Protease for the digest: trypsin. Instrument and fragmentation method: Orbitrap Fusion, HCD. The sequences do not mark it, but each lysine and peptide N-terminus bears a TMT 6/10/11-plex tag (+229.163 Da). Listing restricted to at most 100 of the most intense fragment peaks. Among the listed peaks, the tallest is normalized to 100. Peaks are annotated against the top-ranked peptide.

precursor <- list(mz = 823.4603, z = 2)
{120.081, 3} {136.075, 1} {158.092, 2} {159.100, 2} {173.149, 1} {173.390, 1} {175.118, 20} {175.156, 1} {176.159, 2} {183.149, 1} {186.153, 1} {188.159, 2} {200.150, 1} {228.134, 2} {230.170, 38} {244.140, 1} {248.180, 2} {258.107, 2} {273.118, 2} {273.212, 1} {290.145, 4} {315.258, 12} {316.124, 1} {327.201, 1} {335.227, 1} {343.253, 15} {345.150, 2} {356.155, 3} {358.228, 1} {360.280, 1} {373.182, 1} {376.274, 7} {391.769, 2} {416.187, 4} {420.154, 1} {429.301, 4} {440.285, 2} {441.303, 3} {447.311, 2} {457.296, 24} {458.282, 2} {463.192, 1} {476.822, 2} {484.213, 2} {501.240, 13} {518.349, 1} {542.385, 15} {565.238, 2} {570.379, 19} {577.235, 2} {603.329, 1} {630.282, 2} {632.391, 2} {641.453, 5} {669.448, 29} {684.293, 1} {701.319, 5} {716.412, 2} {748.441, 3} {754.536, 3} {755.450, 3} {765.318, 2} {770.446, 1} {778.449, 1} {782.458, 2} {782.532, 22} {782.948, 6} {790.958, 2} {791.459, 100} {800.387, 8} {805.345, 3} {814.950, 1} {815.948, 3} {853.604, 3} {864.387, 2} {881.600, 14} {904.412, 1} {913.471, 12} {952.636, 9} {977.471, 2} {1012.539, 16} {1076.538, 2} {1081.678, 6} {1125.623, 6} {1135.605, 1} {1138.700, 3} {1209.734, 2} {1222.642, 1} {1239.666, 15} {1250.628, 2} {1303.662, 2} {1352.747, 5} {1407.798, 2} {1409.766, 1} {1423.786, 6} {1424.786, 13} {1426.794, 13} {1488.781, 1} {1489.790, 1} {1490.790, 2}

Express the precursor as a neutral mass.
In daltons, 1644.906, from (m/z − 1.00728) × 2.

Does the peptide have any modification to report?
Yep: oxidation on M11.

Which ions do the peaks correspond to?
158.092  y1-17
175.118  y1
230.170  whole tag
258.107  int AEG
273.118  y2-17
290.145  y2
315.258  a1
327.201  int NIV
343.253  b1
373.182  y3-64
420.154  y3-17
429.301  a2
440.285  int NIVI
457.296  b2
501.240  y5-64
542.385  a3
565.238  y5
570.379  b3
630.282  y6-64
641.453  a4
669.448  b4
701.319  y7-64
754.536  a5
765.318  y7
782.532  b5
791.459  p-64^2
800.387  y8-64
814.950  p-17^2
853.604  a6
864.387  y8
881.600  b6
913.471  y9-64
952.636  b7
977.471  y9
1012.539  y10-64
1076.538  y10
1081.678  b8
1125.623  y11-64
1138.700  b9
1209.734  b10
1239.666  y12-64
1303.662  y12
1407.798  b12-64

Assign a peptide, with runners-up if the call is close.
{"LNIVIVAEGAM[Oxidation]DR": "confident, 99%"}

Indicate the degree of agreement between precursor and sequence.
By calculation the m/z is 823.4609, which means an error of -0.7 ppm.

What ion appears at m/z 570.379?
Ion b3 is the peak at m/z 570.379: the first 3 residues (LNI), charge 1+.

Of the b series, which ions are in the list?
b1, b2, b3, b4, b5, b6, b7, b8, b9 and b10.